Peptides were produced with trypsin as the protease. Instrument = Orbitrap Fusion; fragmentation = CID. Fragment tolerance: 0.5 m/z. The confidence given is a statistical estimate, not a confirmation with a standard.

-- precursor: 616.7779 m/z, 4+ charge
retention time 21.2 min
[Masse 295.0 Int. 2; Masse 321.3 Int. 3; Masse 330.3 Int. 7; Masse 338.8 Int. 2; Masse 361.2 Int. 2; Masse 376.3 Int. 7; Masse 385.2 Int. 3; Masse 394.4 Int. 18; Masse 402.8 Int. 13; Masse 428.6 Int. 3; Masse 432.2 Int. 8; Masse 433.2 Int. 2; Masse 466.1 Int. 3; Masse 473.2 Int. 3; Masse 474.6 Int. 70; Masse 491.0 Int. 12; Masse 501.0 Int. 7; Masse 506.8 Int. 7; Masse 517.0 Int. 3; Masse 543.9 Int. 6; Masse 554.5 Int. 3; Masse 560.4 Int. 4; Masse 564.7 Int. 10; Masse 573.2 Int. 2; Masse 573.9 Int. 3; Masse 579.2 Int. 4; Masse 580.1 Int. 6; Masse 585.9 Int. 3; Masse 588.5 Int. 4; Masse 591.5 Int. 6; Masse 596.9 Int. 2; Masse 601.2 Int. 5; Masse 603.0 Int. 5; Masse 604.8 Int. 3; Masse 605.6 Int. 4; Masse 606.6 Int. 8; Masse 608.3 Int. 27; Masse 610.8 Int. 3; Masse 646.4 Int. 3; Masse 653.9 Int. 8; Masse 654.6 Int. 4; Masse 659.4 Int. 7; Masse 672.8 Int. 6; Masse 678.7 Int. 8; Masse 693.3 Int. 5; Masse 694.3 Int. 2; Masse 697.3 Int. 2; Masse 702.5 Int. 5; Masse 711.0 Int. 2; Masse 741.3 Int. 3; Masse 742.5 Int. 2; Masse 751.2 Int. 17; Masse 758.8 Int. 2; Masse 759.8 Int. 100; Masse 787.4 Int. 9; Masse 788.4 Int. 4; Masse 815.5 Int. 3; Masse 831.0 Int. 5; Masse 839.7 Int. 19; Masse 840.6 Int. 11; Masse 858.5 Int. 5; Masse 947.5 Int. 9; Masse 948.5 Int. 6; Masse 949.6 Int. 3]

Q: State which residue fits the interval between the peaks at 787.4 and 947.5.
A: Between the peaks lies a gap of 160.1, matching cysteine (C) with carbamidomethylation, for which the residue mass is 160.0.

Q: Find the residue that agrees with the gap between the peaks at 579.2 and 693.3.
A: Here the gap is 114.1, a match for asparagine (N) with its residue mass of 114.0.

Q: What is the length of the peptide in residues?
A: The peptide has 19 residues.

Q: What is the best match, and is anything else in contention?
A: [+229.1629]-AGDWQC[+57.0215]PNPGC[+57.0215]GNQNFAWR 99%

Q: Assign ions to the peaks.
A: 361.2 y(2), 432.2 y(3), 579.2 y(4), 693.3 y(5), 653.9 y(11)^2, 759.8 y(13)^2, 839.7 y(14)^2, 473.2 b(3), 659.4 b(4), 787.4 b(5), 394.4 b(5)^2, 947.5 b(6), 474.6 b(6)^2, 433.2 y(3) iso1, 694.3 y(5) iso1, 788.4 b(5) iso1, 948.5 b(6) iso1